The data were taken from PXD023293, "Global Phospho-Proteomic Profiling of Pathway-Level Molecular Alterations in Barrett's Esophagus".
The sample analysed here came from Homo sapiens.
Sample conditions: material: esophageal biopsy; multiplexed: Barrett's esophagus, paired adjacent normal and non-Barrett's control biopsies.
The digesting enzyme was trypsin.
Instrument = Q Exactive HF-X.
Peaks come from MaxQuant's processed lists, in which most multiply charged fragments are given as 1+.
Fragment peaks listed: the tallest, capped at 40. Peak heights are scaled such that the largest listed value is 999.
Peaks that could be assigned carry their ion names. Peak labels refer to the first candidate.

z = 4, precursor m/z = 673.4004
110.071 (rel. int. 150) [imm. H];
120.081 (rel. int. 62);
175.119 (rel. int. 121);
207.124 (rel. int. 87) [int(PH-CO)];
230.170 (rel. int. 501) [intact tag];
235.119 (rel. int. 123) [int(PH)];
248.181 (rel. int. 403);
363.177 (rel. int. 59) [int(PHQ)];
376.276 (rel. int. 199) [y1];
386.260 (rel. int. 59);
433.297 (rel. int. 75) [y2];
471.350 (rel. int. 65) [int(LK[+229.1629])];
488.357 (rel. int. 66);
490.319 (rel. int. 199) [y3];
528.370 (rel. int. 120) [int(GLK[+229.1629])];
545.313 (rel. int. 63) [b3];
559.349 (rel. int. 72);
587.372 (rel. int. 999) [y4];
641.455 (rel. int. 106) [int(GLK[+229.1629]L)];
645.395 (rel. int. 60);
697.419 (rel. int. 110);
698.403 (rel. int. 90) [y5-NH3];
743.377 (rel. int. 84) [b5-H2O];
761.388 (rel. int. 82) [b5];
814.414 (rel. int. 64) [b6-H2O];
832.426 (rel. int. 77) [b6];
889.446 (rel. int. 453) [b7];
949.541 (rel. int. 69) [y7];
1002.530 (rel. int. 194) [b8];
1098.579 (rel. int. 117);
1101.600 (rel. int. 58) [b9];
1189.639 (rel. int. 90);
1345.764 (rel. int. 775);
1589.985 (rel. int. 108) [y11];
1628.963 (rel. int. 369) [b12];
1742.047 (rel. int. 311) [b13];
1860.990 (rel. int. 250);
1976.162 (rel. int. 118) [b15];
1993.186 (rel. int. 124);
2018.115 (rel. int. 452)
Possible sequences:
1. [+229.1629]-SVEESAGLVGLK[+229.1629]LPHQPGGK[+229.1629]	high
Mods: a TMT 6/10/11-plex tag on the N-terminus, a TMT 6/10/11-plex tag on K12 and a TMT 6/10/11-plex tag on K20
Mass error: -0.4 ppm
Matched intensity: 64%
Backbone bonds with an ion: 13 of 19
Source protein: Protein FMC1 homolog (FMC1, Q96HJ9)
Residues: 90-109
Precursor neutral mass: 2689.572 Da
Residues the ladder does not order: S1-E3, E4-S5, G10-K12, P14-H15